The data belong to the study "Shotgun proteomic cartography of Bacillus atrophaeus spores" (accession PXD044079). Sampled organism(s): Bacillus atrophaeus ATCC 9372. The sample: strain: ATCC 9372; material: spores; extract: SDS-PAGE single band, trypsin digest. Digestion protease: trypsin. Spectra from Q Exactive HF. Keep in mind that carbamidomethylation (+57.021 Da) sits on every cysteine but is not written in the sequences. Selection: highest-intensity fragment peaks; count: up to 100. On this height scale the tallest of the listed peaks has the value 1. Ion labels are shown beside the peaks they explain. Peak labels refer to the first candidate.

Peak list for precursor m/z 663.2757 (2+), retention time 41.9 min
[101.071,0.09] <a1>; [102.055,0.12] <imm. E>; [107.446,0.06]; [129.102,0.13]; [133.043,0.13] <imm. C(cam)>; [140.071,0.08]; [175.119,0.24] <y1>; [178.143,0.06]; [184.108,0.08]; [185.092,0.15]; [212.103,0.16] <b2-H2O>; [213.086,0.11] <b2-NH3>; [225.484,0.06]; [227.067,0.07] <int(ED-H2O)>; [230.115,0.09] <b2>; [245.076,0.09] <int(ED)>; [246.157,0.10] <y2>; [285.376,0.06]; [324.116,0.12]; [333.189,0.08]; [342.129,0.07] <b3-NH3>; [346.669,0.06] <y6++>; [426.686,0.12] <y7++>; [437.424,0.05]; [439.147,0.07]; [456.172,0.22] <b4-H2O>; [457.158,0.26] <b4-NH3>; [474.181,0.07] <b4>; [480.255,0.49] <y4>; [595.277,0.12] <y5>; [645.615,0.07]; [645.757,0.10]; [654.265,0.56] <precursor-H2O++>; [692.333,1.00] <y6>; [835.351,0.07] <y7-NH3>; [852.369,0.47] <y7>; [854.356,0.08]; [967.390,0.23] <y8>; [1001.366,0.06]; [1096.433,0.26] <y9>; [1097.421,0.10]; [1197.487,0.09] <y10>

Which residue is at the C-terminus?
Arginine (R).

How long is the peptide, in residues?
The peptide has 11 residues.

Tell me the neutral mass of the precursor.
1324.537 Da, where the mass equals 2 times (m/z − 1.00728).

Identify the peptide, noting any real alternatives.
  QTEDCPDSFAR [0.99]

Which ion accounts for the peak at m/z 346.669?
The ion observed at m/z 346.669 is y6++. It represents the last 6 residues (PDSFAR), charge 2+.

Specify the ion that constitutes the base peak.
The peak at m/z 692.333 is y6: the last 6 residues (PDSFAR), charge 1+.

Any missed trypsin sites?
Zero.